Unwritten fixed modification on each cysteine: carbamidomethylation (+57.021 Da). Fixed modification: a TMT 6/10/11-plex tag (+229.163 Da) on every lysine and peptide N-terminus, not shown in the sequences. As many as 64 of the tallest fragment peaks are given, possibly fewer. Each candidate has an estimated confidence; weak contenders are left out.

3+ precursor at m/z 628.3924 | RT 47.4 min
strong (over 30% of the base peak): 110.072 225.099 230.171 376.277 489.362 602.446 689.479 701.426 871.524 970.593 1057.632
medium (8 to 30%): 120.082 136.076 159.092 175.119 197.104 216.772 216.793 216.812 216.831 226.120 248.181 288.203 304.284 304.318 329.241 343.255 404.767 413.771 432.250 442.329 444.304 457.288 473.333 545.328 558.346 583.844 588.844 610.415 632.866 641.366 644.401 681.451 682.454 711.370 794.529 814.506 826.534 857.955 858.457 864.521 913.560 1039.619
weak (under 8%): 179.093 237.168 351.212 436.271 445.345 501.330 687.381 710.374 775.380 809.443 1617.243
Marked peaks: 110.072: immonium H | 197.104: SH-CO internal | 225.099: SH internal | 230.171: whole tag | 376.277: y1 | 404.767: y5-H2O 2+ | 413.771: y5 2+ | 432.250: b2 | 457.288: y6 2+ | 489.362: y2 | 545.328: b3 | 588.844: b10-H2O 2+ | 602.446: y3 | 641.366: b11 2+ | 644.401: b4 | 689.479: y4 | 701.426: b5 | 814.506: b6 | 826.534: y5 | 871.524: b7 | 913.560: y6 | 970.593: b8 | 1039.619: b9-H2O | 1057.632: b9
Ranking:
- MALVGLGVSHSILK - almost certain
Mods: only the fixed ones
Molecular formula: C80[13C]8H153N19[15N]2O21S
Theoretical neutral mass: 1882.1480 Da
Error: +3.9 ppm
Intensity explained: 63%
Source protein: Cytochrome b-c1 complex subunit 2, mitochondrial (Uqcrc2, P32551)
Taxon: Rattus norvegicus
Neutral mass: 1882.155 Da
Residues the ladder does not order: M1-A2

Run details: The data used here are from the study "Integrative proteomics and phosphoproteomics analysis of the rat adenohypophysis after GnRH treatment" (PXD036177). The sample derives from Rattus norvegicus. The proteins had been digested by trypsin. MS/MS on Q Exactive HF, fragmentation by HCD.